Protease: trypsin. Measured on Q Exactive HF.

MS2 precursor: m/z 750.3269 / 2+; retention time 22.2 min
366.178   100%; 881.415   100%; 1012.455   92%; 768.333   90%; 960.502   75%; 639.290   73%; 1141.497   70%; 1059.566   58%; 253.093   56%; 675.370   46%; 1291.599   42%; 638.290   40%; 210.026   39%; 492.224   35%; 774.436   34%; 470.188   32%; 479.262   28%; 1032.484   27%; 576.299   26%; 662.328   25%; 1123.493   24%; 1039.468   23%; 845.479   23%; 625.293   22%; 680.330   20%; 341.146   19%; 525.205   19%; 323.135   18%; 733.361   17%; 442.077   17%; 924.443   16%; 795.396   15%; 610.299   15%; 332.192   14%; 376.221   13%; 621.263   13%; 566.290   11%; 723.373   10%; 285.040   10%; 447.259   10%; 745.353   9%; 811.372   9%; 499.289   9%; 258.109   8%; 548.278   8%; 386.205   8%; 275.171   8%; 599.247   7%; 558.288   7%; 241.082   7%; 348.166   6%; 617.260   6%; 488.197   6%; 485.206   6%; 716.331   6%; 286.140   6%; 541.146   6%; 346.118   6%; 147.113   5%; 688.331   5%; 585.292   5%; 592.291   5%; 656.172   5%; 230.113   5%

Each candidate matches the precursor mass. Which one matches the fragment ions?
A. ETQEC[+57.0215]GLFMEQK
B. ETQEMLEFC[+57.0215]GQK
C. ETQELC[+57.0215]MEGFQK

Option B, ETQEMLEFC[+57.0215]GQK.

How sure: very strong
Labelled peaks: 147.113 y1 | 275.171 y2 | 332.192 y3 | 341.146 b3-H2O | 346.118 C[+57.0215]GQ internal | 470.188 b4-H2O | 488.197 b4 | 492.224 y4 | 639.290 y5 | 768.333 y6 | 881.415 y7 | 1012.455 y8 | 1123.493 y9-H2O | 1141.497 y9